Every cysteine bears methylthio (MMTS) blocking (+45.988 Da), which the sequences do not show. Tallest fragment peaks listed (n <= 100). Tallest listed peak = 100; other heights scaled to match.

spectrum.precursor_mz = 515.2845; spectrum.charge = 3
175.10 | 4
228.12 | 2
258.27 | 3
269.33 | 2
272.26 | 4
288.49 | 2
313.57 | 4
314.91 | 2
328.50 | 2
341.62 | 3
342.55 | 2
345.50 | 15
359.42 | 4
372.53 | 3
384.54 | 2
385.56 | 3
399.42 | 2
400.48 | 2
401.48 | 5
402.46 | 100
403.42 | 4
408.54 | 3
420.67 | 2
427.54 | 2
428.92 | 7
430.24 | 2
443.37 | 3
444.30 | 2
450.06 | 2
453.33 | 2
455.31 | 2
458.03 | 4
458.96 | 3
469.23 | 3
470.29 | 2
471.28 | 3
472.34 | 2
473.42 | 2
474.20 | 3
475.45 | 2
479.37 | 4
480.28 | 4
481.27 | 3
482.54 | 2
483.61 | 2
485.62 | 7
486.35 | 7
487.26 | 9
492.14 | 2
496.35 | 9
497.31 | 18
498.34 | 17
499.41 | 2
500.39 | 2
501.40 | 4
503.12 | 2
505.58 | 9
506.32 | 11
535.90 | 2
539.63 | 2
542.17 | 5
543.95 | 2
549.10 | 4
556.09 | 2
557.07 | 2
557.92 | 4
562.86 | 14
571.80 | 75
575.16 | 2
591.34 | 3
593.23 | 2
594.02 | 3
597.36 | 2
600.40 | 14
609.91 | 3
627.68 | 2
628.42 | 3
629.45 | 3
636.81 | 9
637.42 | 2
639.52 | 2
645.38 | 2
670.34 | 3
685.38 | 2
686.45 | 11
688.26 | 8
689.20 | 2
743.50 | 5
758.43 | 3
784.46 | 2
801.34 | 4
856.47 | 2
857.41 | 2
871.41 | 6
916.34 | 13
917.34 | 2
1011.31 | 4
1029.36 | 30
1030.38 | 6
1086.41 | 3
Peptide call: GDVSDTIIDILGGLR (99%)
Elemental formula: C66H114N18O24; Explained intensity: 56%; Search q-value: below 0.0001; Source protein: GMP reductase (BEMITA_LOCUS4981, A0A9P0A7Q3); Species: Bemisia tabaci; Precursor neutral mass: 1542.832 Da; Order taken from the database: G1-D2, S4-D5, G13-L14
Fragment ions: 402.46 [y4] | 571.80 [b11++] | 1029.36 [b10] | 497.31 [y5-H2O] | 562.86 [b11-H2O++] | 600.40 [b12++] | 916.34 [b9] | 506.32 [b10-H2O++] | 686.45 [y13++] | 636.81 [y12++] | 688.26 [b7] | 1030.38 [b10 isotope] | 743.50 [y7] | 801.34 [b8] | 403.42 [y4 isotope] | 175.10 [y1] | 474.20 [b5] | 917.34 [b9 isotope] | 575.16 [b6] | 689.20 [b7 isotope]

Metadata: The material is from Bemisia tabaci. The sample: material: whole adult insects; medium: cotton seedlings. The peptides result from digestion with trypsin. Run on LTQ Orbitrap Velos. Fragments were measured at unit resolution, so match them within 0.5 m/z.